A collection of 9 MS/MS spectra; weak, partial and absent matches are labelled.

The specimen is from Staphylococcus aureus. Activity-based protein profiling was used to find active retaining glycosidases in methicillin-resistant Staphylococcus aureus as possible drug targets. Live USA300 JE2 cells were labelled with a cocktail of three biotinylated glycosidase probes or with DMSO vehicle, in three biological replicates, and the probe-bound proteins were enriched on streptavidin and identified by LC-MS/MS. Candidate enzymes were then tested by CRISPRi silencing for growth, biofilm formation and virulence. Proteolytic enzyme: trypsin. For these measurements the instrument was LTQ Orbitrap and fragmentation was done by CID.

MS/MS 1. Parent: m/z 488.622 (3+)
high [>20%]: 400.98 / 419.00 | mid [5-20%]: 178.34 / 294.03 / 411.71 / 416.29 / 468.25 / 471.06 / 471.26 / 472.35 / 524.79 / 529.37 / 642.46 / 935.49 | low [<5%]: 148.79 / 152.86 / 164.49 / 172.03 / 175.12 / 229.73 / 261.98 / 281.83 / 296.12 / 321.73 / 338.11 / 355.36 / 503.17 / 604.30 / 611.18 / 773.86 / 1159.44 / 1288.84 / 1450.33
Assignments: 321.73 -> y6++, 416.29 -> y4, 529.37 -> y5, 604.30 -> b5, 642.46 -> y6, 935.49 -> b8
Candidate: TPELYFALLGVLK
Confidence: 90%

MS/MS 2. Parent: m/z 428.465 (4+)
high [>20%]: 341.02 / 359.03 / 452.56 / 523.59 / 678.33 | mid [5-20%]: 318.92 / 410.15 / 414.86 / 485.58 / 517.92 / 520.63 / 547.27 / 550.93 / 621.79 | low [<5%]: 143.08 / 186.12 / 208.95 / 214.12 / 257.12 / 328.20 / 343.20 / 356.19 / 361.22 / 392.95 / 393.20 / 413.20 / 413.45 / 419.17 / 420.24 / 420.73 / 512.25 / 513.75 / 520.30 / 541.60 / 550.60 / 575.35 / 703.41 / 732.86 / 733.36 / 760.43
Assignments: 143.08 -> b2, 186.12 -> internal KG, 214.12 -> internal NV, 257.12 -> b3, 328.20 -> a4, 356.19 -> b4, 392.95 -> y14++++, 393.20 -> y14++++ 13C, 414.86 -> y11+++, 452.56 -> y12+++, 485.58 -> y13+++, 513.75 -> y9++, 523.59 -> y14+++, 547.27 -> y15+++, 621.79 -> y11++, 678.33 -> y12++
Candidate: AANVLSEHAEVDKGDR
Confidence: 90%

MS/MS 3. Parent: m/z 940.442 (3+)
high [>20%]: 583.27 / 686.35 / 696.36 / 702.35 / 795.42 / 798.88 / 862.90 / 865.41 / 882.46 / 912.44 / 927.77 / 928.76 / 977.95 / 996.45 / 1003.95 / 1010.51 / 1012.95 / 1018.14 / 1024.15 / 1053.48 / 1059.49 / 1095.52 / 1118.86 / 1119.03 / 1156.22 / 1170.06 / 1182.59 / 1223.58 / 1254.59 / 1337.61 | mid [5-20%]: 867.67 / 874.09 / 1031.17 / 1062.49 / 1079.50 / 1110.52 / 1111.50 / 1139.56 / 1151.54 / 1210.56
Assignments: 583.27 -> y5, 696.36 -> y6, 702.35 -> b7, 795.42 -> y7, 798.88 -> y14++, 862.90 -> y15++, 865.41 -> b8, 882.46 -> y8, 912.44 -> y16++, 977.95 -> y17++, 996.45 -> b9, 1010.51 -> y9, 1059.49 -> y18++, 1095.52 -> b10, 1139.56 -> y10, 1151.54 -> y20++, 1223.58 -> b11, 1254.59 -> y11
Candidate: VVGDM[Oxidation]ALYMVQNDLDEQSVITDGYK
Confidence: 99%
Species: Staphylococcus aureus

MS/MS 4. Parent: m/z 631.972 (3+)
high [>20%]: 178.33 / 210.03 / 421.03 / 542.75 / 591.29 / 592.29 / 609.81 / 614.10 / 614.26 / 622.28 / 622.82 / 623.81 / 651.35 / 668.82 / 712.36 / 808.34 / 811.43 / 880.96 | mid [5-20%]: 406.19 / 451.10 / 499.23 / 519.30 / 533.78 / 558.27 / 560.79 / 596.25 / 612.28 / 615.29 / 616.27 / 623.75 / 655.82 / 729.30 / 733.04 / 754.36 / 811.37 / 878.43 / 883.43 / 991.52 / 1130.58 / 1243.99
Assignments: 558.27 -> b5, 612.28 -> y10++, 651.35 -> y5, 668.82 -> y11++
Candidate: GQC[Carbamidomethyl]VILDNEDVTDFLR
Confidence: 60%

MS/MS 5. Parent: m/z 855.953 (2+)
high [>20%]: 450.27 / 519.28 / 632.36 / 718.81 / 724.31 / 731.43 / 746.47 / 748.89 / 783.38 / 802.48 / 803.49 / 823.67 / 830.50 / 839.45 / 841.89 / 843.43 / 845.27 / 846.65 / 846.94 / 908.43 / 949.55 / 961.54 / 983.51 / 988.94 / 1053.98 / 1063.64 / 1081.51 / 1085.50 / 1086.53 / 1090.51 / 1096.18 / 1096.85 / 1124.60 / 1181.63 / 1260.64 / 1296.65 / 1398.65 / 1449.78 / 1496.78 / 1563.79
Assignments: 519.28 -> y5, 632.36 -> y6, 731.43 -> y7, 748.89 -> y14++, 830.50 -> y8, 846.94 -> prec-H2O++, 961.54 -> y9, 1124.60 -> y10, 1181.63 -> y11, 1296.65 -> y12, 1496.78 -> y14
Candidate: TLSLDGYMVVIDTGVK
Confidence: 99%

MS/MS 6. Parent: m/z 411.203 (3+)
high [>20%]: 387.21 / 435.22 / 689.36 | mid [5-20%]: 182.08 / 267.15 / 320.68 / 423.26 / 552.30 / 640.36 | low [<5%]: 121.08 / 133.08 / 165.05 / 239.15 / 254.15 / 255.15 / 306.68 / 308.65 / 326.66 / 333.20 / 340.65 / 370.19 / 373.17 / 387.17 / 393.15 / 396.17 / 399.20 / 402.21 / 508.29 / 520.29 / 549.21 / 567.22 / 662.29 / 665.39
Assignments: 333.20 -> y5++, 340.65 -> b6++, 396.17 -> b7-H2O++, 423.26 -> y3, 549.21 -> b5-H2O, 552.30 -> y4, 567.22 -> b5, 662.29 -> b6-H2O, 665.39 -> y5
Candidate: EHQGDLEYLK
Confidence: 90%
Species: Staphylococcus aureus

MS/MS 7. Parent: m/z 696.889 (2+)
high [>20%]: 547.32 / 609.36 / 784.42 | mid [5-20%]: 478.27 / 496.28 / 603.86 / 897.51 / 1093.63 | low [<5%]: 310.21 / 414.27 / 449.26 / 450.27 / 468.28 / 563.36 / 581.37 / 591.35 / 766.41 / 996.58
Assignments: 310.21 -> internal LPV, 414.27 -> y4, 449.26 -> y9++, 468.28 -> a5, 478.27 -> b5-H2O, 496.28 -> b5, 547.32 -> y11++, 581.37 -> a6, 591.35 -> b6-H2O, 603.86 -> y12++, 609.36 -> b6, 766.41 -> y8-H2O, 784.42 -> y8, 897.51 -> y9, 996.58 -> y10, 1093.63 -> y11
Candidate: ADLPVIPGTDGPIK
Confidence: 90%
Species: Staphylococcus aureus

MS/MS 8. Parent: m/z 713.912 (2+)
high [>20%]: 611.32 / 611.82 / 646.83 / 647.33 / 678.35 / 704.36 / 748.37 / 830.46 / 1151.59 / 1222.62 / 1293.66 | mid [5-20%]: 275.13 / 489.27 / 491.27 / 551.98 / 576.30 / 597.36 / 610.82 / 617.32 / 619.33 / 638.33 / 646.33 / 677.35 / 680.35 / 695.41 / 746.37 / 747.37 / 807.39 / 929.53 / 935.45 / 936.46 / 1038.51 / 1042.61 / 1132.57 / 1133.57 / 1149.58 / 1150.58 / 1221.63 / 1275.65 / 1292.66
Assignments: 597.36 -> b6, 830.46 -> y7, 929.53 -> y8, 1042.61 -> y9
Candidate: LGDVLVLDNILDK
Confidence: 90%

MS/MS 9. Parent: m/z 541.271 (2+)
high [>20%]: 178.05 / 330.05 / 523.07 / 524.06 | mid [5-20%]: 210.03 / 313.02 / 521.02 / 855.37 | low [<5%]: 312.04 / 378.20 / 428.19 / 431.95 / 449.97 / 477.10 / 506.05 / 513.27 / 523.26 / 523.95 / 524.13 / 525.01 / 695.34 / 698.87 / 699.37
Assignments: 428.19 -> y8++, 695.34 -> y7, 855.37 -> y8
Candidate: LLC[Carbamidomethyl]GDVGYGK
Confidence: 60%